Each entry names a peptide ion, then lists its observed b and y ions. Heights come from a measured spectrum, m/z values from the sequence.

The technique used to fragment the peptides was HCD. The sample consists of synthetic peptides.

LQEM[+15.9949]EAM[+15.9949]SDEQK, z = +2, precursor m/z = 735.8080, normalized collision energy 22
147.113 150 y1
242.150 999 b2
275.171 160 y2
371.193 290 b3
404.214 130 y3
518.228 160 b4
519.241 130 y4
550.715 20 y9^2+
606.273 310 y5
615.237 430 y10^2+
647.271 190 b5
679.266 330 y11^2+
718.308 649 b6
753.308 270 y6
824.345 270 y7
865.343 160 b7
952.375 50 b8
953.388 230 y8
1067.402 90 b9
1100.423 220 y9
1196.445 80 b10
1229.466 769 y10
1324.503 80 b11

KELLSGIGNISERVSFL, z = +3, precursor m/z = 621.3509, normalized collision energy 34
132.102 689 y1
258.145 120 b2
279.170 430 y2
286.176 10 b5^2+
366.202 20 y3
371.229 200 b3
399.740 20 b8^2+
456.761 30 b9^2+
484.313 160 b4
513.303 70 b10^2+
561.301 10 y10^2+
571.345 60 b5
621.372 320 y5
628.366 330 b6
699.391 100 b13^2+
741.451 170 b7
748.925 50 b14^2+
750.414 200 y6
792.441 140 b15^2+
798.472 140 b8
802.954 20 y15^2+
837.446 999 y7
865.975 60 b16^2+
867.475 50 y16^2+
912.515 310 b9
950.531 100 y8
1025.599 20 b10
1064.573 30 y9
1121.595 60 y10

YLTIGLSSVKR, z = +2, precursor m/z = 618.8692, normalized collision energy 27
175.119 80 y1
277.155 400 b2
303.214 20 y2
373.730 80 y7^2+
378.202 350 b3
402.282 20 y3
430.272 120 y8^2+
480.795 759 y9^2+
489.314 70 y4
491.286 20 b4
537.338 180 y10^2+
548.308 40 b5
576.346 290 y5
689.430 170 y6
746.452 999 y7
748.424 10 b7
859.536 350 y8
960.584 689 y9
1073.668 20 y10

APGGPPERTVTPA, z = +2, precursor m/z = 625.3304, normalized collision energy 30
169.097 80 b2
187.108 999 y2
226.119 40 b3
283.140 140 b4
288.155 200 y3
380.193 20 b5
481.756 70 b10^2+
484.264 190 y9^2+
532.280 260 b11^2+
580.807 50 b12^2+
589.812 210 y12^2+
863.437 20 b9
870.468 80 y8
962.505 170 b10
967.521 180 y9
1024.542 50 y10
1063.553 549 b11
1081.564 220 y11

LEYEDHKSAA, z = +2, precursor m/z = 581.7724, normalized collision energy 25
161.092 60 y2
243.134 739 b2
248.124 30 y3
376.219 120 y4
406.197 80 b3
460.709 909 y8^2+
501.730 120 b8^2+
513.278 170 y5
525.230 340 y9^2+
535.240 40 b4
537.249 509 b9^2+
628.305 210 y6
650.267 50 b5
757.348 260 y7
787.326 70 b6
915.421 110 b7
920.411 999 y8
1002.453 40 b8
1049.453 150 y9

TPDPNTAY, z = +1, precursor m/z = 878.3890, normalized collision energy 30
199.108 130 b2
314.135 450 b3
468.209 130 y4
525.230 500 b5
565.262 999 y5
626.278 250 b6
680.289 210 y6
697.315 589 b7
777.341 130 y7

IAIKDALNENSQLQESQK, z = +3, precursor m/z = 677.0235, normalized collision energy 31
147.113 280 y1
185.128 659 b2
275.171 130 y2
298.213 110 b3
306.689 10 b6^2+
310.156 10 y5^2+
362.203 599 y3
366.698 40 y6^2+
420.253 60 b8^2+
426.307 30 b4
474.243 70 y8^2+
484.774 90 b9^2+
491.246 539 y4
541.334 200 b5
541.796 60 b10^2+
585.312 220 b11^2+
612.372 320 b6
619.305 729 y5
649.341 20 b12^2+
705.883 30 b13^2+
725.456 420 b7
732.389 999 y6
839.499 230 b8
860.447 300 y7
866.429 50 y15^2+
922.971 50 y16^2+
941.979 30 b17^2+
947.479 440 y8
958.490 50 y17^2+
968.541 190 b9
1061.522 200 y9
1082.584 50 b10
1169.616 30 b11
1190.565 50 y10
1297.675 40 b12
1304.608 30 y11

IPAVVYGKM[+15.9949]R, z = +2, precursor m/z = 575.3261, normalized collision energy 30
175.119 110 y1
211.144 120 b2
282.181 190 b3
381.250 140 b4
385.205 30 y6^2+
434.739 60 y7^2+
470.258 80 y8^2+
480.318 50 b5
507.271 120 y4
518.784 999 y9^2+
670.334 310 y5
769.403 340 y6
868.471 150 y7
939.508 190 y8
1036.561 60 y9

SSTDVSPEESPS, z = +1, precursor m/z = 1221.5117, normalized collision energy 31
203.103 310 y2
290.135 150 y3
391.146 150 b4
490.214 130 b5
577.246 160 b6
645.273 999 y6
732.305 210 y7
932.384 100 b9